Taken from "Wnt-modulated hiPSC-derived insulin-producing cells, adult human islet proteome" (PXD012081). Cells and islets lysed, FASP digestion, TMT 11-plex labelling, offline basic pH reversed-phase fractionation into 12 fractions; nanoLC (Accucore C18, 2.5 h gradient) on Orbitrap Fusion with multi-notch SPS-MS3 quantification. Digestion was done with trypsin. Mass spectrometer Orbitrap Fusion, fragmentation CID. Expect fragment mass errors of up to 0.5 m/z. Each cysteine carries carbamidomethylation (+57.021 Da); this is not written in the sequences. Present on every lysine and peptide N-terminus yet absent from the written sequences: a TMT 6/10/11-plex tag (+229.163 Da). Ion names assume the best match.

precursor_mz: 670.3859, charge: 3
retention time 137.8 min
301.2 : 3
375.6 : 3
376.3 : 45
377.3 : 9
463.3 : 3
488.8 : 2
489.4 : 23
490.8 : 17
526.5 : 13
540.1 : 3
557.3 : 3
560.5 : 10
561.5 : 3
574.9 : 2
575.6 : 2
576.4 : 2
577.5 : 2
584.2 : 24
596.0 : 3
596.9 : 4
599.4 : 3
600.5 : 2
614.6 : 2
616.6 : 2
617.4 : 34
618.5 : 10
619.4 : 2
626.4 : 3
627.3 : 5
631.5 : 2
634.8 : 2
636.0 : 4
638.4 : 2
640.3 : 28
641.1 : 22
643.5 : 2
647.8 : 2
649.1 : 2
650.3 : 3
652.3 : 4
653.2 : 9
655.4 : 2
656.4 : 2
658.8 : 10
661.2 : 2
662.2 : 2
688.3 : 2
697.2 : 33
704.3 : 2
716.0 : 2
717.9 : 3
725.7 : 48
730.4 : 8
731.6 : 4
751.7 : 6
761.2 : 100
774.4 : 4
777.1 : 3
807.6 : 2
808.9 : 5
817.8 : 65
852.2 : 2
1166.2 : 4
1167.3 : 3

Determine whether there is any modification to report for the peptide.
No, none.

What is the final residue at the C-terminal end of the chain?
Residue: lysine (K).

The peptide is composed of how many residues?
The peptide has 15 residues.

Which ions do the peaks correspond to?
m/z 761.2: b13²⁺
m/z 817.8: b14²⁺
m/z 725.7: b12²⁺
m/z 376.3: y1
m/z 617.4: y4
m/z 697.2: b11²⁺
m/z 640.3: b10²⁺
m/z 584.2: b9²⁺
m/z 489.4: y2
m/z 490.8: b7²⁺
m/z 526.5: b8²⁺
m/z 560.5: y3
m/z 618.5: y4 13C
m/z 377.3: y1 13C
m/z 730.4: y5
m/z 627.3: b4
m/z 731.6: y5 13C
m/z 301.2: b1
m/z 561.5: y3 13C
m/z 643.5: y10²⁺
m/z 574.9: b9-H2O²⁺

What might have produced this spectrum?
1. APNDPQQADILGALK, very high, 99%

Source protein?
Protein O-mannosyl-transferase TMEM260 (TMEM260, Q9NX78), residues 678 to 692.

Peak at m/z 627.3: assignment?
The annotation at m/z 627.3 is b4, which stands for the first 4 residues (APND), charge 1+.

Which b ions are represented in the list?
b1, b4, b7, b8, b9, b10, b11, b12, b13 and b14.

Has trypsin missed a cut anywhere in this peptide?
None were missed.